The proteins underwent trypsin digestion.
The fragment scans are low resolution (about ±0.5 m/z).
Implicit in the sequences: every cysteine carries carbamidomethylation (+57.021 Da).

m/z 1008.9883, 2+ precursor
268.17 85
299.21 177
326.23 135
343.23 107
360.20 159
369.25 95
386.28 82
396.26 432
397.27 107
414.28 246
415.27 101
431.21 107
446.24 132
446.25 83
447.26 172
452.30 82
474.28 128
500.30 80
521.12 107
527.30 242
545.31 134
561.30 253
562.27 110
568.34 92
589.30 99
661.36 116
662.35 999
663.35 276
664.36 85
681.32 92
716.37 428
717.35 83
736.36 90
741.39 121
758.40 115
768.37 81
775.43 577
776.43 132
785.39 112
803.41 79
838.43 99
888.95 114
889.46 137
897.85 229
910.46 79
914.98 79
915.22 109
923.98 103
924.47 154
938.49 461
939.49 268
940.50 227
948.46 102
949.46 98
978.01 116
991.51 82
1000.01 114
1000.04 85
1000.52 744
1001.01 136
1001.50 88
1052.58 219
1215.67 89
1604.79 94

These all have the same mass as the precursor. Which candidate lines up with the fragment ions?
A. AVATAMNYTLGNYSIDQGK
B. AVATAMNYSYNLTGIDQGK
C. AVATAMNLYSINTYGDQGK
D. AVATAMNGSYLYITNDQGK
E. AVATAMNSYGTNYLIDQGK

Answer: D

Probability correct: 0.99
Fragment ions:
662.35	y6
775.43	y7
938.49	y8
396.26	b5-H2O
716.37	b8
663.35	y6+i
939.49	y8+i
561.30	y5
414.28	b5
527.30	b6-H2O
447.26	y4
545.31	b6
776.43	y7+i
758.40	y7-NH3
1000.01	parent-H2O^2
785.39	b9-H2O
562.27	y5+i
343.23	b4
397.27	b5-H2O+i
923.98	y17^2
948.46	b10-H2O
717.35	b8+i
386.28	a5
803.41	b9
914.98	y17-H2O^2